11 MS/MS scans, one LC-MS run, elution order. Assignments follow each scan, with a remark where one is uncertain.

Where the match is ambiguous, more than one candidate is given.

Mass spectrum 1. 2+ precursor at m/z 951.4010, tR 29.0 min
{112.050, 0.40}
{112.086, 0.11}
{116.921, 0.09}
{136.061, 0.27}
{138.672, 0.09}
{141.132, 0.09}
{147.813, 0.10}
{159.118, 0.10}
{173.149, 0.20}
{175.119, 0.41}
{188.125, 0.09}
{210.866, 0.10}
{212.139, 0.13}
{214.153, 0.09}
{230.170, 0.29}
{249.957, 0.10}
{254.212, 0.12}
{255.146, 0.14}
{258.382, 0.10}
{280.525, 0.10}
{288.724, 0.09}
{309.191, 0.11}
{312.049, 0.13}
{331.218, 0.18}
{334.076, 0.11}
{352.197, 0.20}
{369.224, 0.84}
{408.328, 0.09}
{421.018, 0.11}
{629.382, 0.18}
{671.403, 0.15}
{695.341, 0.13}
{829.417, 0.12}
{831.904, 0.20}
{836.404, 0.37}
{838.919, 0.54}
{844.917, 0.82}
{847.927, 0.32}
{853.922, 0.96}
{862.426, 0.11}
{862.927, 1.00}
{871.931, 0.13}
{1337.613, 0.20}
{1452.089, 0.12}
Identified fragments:
mz,ion
369.224,y3
175.119,y1
230.170,tag ion
352.197,y3-NH3
331.218,b1
671.403,b4
255.146,y2-NH3
112.086,immonium R-NH3
Likeliest peptide: (+229.16)-TPSRHS(+79.97)C(+57.02)SGSS(+79.97)PPR
How sure: speculative
Other candidates: (+229.16)-TPSRHSC(+57.02)S(+79.97)GSS(+79.97)PPR [speculative]; (+229.16)-TPSRHSC(+57.02)SGS(+79.97)S(+79.97)PPR [speculative]
The doubt is over which residue is modified.
Observed mass: 1900.787 Da

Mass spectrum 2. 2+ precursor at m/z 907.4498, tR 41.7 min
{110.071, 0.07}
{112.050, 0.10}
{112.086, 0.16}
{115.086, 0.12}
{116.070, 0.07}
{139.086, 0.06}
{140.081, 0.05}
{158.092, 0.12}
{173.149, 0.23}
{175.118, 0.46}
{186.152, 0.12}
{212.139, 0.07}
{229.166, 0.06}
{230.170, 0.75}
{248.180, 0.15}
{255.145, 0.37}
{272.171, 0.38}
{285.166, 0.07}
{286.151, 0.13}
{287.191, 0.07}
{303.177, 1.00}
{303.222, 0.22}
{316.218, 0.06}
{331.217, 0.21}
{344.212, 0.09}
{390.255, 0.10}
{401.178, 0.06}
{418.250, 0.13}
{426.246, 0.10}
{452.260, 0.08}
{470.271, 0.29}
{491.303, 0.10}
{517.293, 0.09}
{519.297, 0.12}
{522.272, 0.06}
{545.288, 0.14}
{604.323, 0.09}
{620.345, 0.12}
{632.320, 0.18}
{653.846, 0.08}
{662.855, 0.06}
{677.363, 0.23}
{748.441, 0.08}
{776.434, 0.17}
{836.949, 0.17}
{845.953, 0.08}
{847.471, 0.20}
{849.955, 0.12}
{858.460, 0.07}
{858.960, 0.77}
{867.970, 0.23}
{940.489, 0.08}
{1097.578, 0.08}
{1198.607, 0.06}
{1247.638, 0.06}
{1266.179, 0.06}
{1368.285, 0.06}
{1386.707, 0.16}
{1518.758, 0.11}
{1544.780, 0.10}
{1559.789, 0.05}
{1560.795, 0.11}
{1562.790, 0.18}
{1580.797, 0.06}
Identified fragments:
mz,ion
230.170,tag ion
175.118,y1
272.171,y2
255.145,y2-NH3
470.271,y4
677.363,b5
303.222,a1
331.217,b1
847.471,b7
776.434,b6
112.086,immonium R-NH3
418.250,b2
620.345,b4
519.297,b3
158.092,y1-NH3
390.255,a2
491.303,a3
748.441,a6
940.489,y9-H3PO4
452.260,y4-H2O
858.460,p-H3PO4²⁺
Likeliest peptide: (+229.16)-TSTTGVATTQS(+79.97)PTPR
How sure: fair
Other candidates: (+229.16)-TSTTGVATT(+79.97)QSPTPR [speculative]; (+229.16)-TSTTGVAT(+79.97)TQSPTPR [speculative]; (+229.16)-TSTTGVATTQSPT(+79.97)PR [speculative]
The doubt is over which residue is modified.
From protein: LIM domain only protein 7 (LMO7, Q8WWI1); Observed mass: 1812.885 Da

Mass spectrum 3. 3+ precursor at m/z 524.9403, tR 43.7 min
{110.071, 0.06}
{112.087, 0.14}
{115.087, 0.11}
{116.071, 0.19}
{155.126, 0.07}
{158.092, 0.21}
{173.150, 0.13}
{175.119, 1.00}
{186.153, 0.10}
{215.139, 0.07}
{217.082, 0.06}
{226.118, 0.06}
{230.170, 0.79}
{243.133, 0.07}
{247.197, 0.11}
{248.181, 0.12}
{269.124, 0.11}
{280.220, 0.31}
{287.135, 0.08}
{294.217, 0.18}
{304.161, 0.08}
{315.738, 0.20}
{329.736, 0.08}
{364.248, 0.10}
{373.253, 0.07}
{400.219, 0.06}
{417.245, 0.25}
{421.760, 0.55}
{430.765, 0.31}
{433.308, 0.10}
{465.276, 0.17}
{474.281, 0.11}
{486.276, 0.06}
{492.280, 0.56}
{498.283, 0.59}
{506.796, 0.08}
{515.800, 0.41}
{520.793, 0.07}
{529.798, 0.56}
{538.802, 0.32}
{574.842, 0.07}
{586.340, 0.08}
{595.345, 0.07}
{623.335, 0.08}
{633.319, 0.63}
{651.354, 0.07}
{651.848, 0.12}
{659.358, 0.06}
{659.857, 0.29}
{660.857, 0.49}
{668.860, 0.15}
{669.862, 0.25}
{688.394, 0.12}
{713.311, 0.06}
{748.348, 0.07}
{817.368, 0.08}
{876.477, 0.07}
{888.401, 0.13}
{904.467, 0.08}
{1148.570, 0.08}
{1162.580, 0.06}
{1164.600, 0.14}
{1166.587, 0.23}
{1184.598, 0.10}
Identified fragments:
mz,ion
175.119,y1
230.170,tag ion
633.319,y5
529.798,b6-H3PO4²⁺
492.280,p-H3PO4³⁺
421.760,b4-H3PO4²⁺
417.245,y3
158.092,y1-NH3
294.217,b1²⁺
465.276,b5-H3PO4²⁺
112.087,immonium R-NH3
888.401,y8-H3PO4
364.248,b3-H3PO4²⁺
817.368,y7-H3PO4
287.135,y2-NH3
586.340,b7-H3PO4²⁺
329.736,b2²⁺
304.161,y2
748.348,y6
400.219,y3-NH3
Likeliest peptide: (+229.16)-K(+229.16)AS(+79.97)DSELER
How sure: firm
Monoisotopic mass: 1571.7962 Da; Bonds covered: 7 of 8; From protein: Plectin (PLEC, Q15149); Observed mass: 1571.799 Da

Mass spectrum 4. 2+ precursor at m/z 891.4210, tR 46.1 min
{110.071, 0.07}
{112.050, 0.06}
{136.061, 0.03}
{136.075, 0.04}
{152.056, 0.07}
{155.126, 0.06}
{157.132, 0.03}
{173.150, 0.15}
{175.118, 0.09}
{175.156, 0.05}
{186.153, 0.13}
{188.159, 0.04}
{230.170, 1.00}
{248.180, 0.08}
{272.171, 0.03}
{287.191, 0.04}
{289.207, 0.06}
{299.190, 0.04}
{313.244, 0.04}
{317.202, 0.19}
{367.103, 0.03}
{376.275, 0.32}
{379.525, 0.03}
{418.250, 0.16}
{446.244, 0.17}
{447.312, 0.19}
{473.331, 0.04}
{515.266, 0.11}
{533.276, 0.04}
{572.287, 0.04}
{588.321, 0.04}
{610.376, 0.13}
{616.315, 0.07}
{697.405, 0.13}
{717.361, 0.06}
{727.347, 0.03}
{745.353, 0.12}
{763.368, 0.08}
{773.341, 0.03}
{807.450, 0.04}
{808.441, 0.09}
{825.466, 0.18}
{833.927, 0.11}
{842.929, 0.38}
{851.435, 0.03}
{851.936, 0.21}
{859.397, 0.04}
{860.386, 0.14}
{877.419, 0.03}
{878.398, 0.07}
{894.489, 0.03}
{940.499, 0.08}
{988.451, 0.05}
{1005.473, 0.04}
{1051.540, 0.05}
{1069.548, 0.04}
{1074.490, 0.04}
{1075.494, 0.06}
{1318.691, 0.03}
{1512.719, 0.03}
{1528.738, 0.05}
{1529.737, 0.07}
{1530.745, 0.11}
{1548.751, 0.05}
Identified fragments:
mz,ion
230.170,tag ion
376.275,y1
447.312,y2
317.202,b1
825.466,y5
446.244,b2
418.250,a2
610.376,y3
697.405,y4
745.353,b5-H3PO4
515.266,b3-H2O
808.441,y5-NH3
616.315,b4-H3PO4
289.207,a1
533.276,b3
1074.490,b8-H3PO4
807.450,y5-H2O
136.075,immonium Y
859.397,b6-H3PO4
Likeliest peptide: (+229.16)-SEST(+79.97)ENQSYAK(+229.16)
How sure: good
Other candidates: (+229.16)-SESTENQS(+79.97)YAK(+229.16) [speculative]; (+229.16)-SES(+79.97)TENQSYAK(+229.16) [speculative]
The doubt is over which residue is modified.
Monoisotopic mass: 1780.8286 Da; Bonds covered: 8 of 10; From protein: Erbin (ERBIN, Q96RT1); Observed mass: 1780.827 Da

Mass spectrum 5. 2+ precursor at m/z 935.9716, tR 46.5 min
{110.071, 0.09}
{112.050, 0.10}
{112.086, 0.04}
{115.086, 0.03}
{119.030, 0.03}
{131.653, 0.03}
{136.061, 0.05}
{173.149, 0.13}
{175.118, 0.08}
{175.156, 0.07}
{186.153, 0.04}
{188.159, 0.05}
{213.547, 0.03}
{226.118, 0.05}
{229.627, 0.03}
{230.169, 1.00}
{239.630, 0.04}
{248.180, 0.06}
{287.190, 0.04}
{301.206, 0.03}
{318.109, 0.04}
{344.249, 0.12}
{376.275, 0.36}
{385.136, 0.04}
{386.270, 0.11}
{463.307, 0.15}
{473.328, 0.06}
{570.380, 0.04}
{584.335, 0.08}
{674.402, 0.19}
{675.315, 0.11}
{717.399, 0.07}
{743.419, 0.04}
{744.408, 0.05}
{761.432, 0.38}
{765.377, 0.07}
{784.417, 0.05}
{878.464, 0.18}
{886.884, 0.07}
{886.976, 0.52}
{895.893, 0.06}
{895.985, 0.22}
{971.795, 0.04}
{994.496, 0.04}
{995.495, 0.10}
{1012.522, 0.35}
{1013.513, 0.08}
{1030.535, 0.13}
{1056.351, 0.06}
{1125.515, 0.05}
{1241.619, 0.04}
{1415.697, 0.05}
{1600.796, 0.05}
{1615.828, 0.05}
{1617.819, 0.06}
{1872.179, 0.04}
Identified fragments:
mz,ion
230.169,tag ion
886.976,p-H3PO4²⁺
761.432,y5
376.275,y1
1012.522,b7-H3PO4
674.402,y4
463.307,y2
386.270,b1
584.335,b3-H3PO4
744.408,y5-NH3
784.417,b5-H3PO4
743.419,y5-H2O
112.086,immonium R-NH3
Likeliest peptide: (+229.16)-RES(+79.97)EALDSPNSK(+229.16)
How sure: tentative
Other candidates: (+229.16)-RESEALDS(+79.97)PNSK(+229.16) [tentative]
The doubt is over which residue is modified.
From protein: Ataxin-1-like (ATXN1L, P0C7T5); Observed mass: 1869.929 Da

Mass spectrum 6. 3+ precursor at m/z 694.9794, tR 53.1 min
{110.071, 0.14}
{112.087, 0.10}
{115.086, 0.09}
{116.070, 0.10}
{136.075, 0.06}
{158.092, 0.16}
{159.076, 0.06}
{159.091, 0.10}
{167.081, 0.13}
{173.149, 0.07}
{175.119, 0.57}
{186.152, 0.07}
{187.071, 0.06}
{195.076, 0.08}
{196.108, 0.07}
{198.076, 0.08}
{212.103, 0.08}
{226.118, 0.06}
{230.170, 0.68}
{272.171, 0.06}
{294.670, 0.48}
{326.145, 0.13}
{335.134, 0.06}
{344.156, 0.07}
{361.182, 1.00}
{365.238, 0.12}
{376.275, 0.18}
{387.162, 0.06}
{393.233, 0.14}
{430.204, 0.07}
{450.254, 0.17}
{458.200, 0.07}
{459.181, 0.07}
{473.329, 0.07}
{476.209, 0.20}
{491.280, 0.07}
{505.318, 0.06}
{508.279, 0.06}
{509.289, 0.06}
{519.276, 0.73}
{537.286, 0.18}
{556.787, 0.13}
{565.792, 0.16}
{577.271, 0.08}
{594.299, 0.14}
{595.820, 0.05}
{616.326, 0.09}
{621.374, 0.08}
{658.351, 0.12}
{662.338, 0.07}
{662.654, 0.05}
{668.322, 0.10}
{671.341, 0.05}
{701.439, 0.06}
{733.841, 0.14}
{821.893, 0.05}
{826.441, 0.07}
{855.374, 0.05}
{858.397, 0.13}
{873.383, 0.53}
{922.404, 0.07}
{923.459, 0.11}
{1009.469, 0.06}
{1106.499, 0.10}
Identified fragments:
mz,ion
361.182,y3
519.276,b3-H3PO4
230.170,tag ion
175.119,y1
450.254,b2
158.092,y1-NH3
393.233,b1
594.299,int. PPQRD
556.787,b8-H3PO4²⁺
365.238,a1
112.087,immonium R-NH3
159.091,immonium W
616.326,b4-H3PO4
344.156,y3-NH3
662.338,b10-H3PO4²⁺
458.200,y4-NH3
922.404,b6-NH3
136.075,immonium Y
855.374,y7-NH3
Likeliest peptide: (+229.16)-YGS(+79.97)PPQRDPNWNGER as its M+1 isotope
How sure: good
Monoisotopic mass: 2080.9319 Da; Bonds covered: 4 of 14; Observed mass: 2081.916 Da (M+1 peak)

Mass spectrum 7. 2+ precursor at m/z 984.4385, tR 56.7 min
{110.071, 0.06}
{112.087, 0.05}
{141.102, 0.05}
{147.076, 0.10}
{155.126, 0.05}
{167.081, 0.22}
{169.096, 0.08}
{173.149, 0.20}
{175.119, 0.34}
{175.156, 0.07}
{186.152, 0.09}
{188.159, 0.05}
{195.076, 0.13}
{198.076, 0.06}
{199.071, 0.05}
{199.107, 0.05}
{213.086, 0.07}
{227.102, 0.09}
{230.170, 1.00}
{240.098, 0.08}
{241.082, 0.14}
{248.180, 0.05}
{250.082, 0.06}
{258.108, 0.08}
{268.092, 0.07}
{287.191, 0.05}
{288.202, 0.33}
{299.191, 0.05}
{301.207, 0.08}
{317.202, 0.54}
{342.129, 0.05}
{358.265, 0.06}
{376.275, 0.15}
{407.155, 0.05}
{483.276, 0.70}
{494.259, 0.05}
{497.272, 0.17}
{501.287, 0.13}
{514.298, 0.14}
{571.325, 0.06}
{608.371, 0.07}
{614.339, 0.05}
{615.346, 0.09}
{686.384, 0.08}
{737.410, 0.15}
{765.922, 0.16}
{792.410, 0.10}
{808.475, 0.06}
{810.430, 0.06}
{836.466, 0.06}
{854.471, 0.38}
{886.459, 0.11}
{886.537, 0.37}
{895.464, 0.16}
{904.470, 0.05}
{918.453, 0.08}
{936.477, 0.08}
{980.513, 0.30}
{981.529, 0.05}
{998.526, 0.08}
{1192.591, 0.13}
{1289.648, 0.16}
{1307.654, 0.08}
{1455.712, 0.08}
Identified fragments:
mz,ion
230.170,tag ion
483.276,b3-H3PO4
317.202,b1
854.471,y8
175.119,y1
288.202,y2
980.513,y10-H3PO4
497.272,y4-NH3
1289.648,y13-H3PO4
514.298,y4
1192.591,y12-H3PO4
792.410,b6-H3PO4
615.346,y5
686.384,y6
836.466,y8-H2O
112.087,immonium R-NH3
Likeliest peptide: (+229.16)-SPS(+79.97)PPDGS(+79.97)PAATPEIR
How sure: good
Monoisotopic mass: 1966.8641 Da; Bonds covered: 7 of 15; From protein: Myc box-dependent-interacting protein 1 (BIN1, O00499); Observed mass: 1966.862 Da

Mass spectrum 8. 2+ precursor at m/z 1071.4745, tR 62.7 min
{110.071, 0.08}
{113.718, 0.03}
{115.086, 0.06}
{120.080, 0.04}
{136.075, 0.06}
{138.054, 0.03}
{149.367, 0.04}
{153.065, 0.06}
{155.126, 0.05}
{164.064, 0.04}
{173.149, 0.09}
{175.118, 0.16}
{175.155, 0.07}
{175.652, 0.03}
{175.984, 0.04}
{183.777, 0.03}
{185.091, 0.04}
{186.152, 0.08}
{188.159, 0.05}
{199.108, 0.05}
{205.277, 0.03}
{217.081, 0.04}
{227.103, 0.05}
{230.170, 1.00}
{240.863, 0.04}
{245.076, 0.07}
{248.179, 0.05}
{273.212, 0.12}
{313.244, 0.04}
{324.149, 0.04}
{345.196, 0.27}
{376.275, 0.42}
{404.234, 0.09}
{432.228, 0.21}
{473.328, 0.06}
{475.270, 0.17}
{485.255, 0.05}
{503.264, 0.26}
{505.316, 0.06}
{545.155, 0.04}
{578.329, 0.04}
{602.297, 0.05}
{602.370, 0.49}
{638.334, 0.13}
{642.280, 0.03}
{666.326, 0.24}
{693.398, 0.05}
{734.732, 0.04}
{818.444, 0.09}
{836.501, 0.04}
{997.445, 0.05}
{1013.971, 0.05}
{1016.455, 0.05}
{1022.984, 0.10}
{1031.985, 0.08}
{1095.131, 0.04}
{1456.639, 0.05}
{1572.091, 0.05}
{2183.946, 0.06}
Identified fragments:
mz,ion
230.170,tag ion
602.370,y3
376.275,y1
345.196,b1
503.264,b3
666.326,b4
432.228,b2
475.270,a3
638.334,a4
818.444,y5
404.234,a2
136.075,immonium Y
505.316,y2
997.445,b7-H3PO4
227.103,int. EP
199.108,int. EP-CO
485.255,b3-H2O
120.080,immonium F
217.081,int. SE
Likeliest peptide: (+229.16)-DSAYFS(+79.97)DNDSEPEK(+229.16)
How sure: firm
Monoisotopic mass: 2140.9244 Da; Bonds covered: 8 of 13; From protein: Serine/threonine-protein kinase LMTK2 (LMTK2, Q8IWU2); Observed mass: 2140.934 Da

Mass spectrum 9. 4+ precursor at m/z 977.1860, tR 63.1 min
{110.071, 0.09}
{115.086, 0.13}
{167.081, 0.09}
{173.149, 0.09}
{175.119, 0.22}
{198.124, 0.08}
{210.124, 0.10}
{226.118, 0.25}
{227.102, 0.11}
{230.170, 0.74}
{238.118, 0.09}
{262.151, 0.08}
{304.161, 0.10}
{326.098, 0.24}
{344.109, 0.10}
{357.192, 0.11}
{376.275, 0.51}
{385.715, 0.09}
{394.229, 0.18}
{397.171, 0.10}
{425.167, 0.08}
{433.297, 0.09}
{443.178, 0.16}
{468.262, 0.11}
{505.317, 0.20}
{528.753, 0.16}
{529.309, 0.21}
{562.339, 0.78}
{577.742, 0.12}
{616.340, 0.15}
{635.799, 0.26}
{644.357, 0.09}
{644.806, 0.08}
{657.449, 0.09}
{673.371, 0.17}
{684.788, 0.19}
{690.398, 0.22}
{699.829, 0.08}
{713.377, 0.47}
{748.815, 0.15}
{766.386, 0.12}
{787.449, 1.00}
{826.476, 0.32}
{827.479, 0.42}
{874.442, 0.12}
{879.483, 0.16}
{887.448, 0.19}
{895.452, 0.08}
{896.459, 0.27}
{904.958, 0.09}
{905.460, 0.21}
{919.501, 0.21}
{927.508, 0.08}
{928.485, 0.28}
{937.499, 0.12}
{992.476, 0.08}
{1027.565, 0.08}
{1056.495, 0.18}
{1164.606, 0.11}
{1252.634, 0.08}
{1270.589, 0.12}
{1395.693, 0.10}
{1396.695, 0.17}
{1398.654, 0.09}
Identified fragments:
mz,ion
787.449,y5
562.339,y3
230.170,tag ion
376.275,y1
713.377,b4-H3PO4
928.485,y7-NH3
635.799,b9-H3PO4²⁺
226.118,int. QP
690.398,y4
505.317,y2
684.788,b9²⁺
1056.495,b7-H3PO4
394.229,y5²⁺
673.371,y4-NH3
528.753,b7-H3PO4²⁺
748.815,b10²⁺
577.742,b7²⁺
1270.589,b9-H3PO4
357.192,b4-H3PO4²⁺
397.171,b4-H2O²⁺
1398.654,b10-H3PO4
385.715,y5-NH3²⁺
644.357,b3
198.124,int. QP-CO
927.508,y7-H2O
699.829,b10-H3PO4²⁺
Likeliest peptide: (+229.16)-REES(+79.97)PMDVDQPS(+79.97)PSAQDTQSIASDGTPQGEK(+229.16)
How sure: tentative
Other candidates: (+229.16)-REES(+79.97)PMDVDQPSPSAQDTQSIASDGT(+79.97)PQGEK(+229.16) [speculative]; (+229.16)-REES(+79.97)PMDVDQPSPS(+79.97)AQDTQSIASDGTPQGEK(+229.16) [speculative]; (+229.16)-REES(+79.97)PMDVDQPSPSAQDTQS(+79.97)IASDGTPQGEK(+229.16) [speculative]
The doubt is over which residue is modified.
Observed mass: 3904.715 Da

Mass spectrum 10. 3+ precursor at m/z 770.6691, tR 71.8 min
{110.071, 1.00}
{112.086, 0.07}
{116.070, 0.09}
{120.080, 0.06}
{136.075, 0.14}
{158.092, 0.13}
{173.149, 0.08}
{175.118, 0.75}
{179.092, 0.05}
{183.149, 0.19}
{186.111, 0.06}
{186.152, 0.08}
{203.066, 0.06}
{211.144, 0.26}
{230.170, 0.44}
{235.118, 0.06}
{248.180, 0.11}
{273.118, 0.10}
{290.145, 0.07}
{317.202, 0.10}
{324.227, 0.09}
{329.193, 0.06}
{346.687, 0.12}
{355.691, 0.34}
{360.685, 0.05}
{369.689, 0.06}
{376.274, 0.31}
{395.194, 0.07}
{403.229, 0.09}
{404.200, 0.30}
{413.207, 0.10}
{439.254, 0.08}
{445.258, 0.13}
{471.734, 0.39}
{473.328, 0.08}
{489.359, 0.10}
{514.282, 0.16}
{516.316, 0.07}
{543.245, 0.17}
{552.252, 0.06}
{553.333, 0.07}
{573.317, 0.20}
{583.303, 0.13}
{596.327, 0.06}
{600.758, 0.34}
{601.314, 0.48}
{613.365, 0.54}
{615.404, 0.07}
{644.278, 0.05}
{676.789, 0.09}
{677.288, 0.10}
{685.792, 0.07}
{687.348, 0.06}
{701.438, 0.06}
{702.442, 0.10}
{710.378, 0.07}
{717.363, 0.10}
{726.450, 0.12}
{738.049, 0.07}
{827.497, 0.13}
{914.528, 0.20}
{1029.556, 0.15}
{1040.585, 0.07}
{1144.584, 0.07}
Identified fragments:
mz,ion
110.071,immonium H
175.118,y1
613.365,y5
601.314,b4-H3PO4
230.170,tag ion
211.144,int. LP
914.528,y8
183.149,int. LP-CO
514.282,b3-H3PO4
1029.556,y9
136.075,immonium Y
445.258,b2
158.092,y1-NH3
827.497,y7
726.450,y6
317.202,b1
413.207,b6-H3PO4²⁺
273.118,y2-NH3
324.227,int. LPL
403.229,y3
439.254,int. PLID
516.316,y4
1144.584,y10
290.145,y2
685.792,y11-NH3²⁺
112.086,immonium R-NH3
369.689,b5-H3PO4²⁺
203.066,int. DS
Likeliest peptide: (+229.16)-SQS(+79.97)SHSY(+79.97)DDSTLPLIDR
How sure: tentative
Other candidates: (+229.16)-SQSS(+79.97)HSY(+79.97)DDSTLPLIDR [speculative]; (+229.16)-SQS(+79.97)SHS(+79.97)YDDSTLPLIDR [speculative]
The doubt is over which residue is modified.
From protein: Catenin delta-1 (CTNND1, O60716); Observed mass: 2308.985 Da

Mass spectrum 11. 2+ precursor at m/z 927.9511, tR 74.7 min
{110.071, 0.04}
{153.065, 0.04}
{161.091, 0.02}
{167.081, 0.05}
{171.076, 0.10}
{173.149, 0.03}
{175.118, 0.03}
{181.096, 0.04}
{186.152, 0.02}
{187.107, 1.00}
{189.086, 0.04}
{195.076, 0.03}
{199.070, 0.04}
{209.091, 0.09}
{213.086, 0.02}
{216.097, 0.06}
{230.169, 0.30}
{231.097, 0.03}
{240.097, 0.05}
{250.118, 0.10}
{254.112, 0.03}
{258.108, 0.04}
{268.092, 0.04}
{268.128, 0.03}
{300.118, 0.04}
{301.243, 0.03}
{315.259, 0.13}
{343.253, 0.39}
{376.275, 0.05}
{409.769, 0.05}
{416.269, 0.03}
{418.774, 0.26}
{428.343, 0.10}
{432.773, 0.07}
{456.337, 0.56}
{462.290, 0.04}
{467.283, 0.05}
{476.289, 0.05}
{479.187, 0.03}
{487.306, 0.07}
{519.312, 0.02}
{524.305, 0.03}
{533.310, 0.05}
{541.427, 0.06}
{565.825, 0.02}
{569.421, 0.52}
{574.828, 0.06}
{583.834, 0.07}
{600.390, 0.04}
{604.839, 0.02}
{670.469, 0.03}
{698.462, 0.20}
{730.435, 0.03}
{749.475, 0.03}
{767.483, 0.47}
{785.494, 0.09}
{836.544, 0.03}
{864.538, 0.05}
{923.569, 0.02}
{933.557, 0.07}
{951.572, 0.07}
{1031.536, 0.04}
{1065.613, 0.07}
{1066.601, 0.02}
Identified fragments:
mz,ion
187.107,y2
456.337,b2
569.421,b3
767.483,b5-H3PO4
343.253,b1
230.169,tag ion
698.462,b4
315.259,a1
428.343,a2
171.076,int. TS-H2O
1065.613,b8-H3PO4
951.572,b7-H3PO4
541.427,a3
216.097,int. NT
864.538,b6-H3PO4
1031.536,b7-H2O
189.086,int. TS
231.097,int. TE
670.469,a4
213.086,int. TE-H2O
161.091,int. TS-CO
Likeliest peptide: (+229.16)-LIIES(+79.97)PSNTSSTEPA
How sure: good
Monoisotopic mass: 1853.8862 Da; Bonds covered: 5 of 14; From protein: Coilin (COIL, P38432); Observed mass: 1853.888 Da

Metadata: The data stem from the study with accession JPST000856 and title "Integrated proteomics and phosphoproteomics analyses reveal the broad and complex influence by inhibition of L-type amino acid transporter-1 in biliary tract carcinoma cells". The sample is from Homo sapiens. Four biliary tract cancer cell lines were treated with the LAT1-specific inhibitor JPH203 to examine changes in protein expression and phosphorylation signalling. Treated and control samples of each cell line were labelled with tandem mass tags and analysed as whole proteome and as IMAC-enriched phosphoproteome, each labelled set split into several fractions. Recorded for this sample: strain: HuCCT1; material: biliary tract cancer cells; extract: IMAC phosphopeptide enrichment. The digest was prepared with trypsin. The instrument in this experiment was Q Exactive.